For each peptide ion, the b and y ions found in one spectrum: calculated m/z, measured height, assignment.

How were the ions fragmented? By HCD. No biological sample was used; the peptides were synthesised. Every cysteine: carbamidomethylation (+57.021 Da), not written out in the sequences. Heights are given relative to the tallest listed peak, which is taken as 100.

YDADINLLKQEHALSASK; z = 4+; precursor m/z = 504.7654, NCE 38
147.113 66 y1
234.145 100 y2
279.098 79 b2
305.182 46 y3
350.135 8 b3
357.201 16 y7^2
392.214 98 y4
465.162 15 b4
485.751 9 y9^2
505.298 76 y5
523.779 2 b9^2
549.799 72 y10^2
556.309 4 y15^3
576.335 76 y6
606.341 55 y11^2
662.883 23 y12^2
713.394 59 y7
719.904 34 y13^2
776.446 9 y14^2
833.960 6 y15^2
842.437 44 y8
918.457 3 b8
935.471 10 b17^2
970.495 58 y9
1098.590 40 y10
1211.674 16 y11

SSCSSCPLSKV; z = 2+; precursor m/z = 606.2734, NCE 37
175.071 33 b2
246.181 49 y2
333.213 42 y3
335.102 36 b3
543.350 100 y5
790.413 38 y7
877.445 54 y8
1037.475 28 y9

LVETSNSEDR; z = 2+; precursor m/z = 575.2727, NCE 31
175.119 8 y1
213.160 36 b2
290.146 4 y2
342.202 6 b3
419.188 2 y3
506.221 9 y4
620.263 7 y5
707.295 22 y6
808.343 40 y7
937.386 100 y8
1036.454 11 y9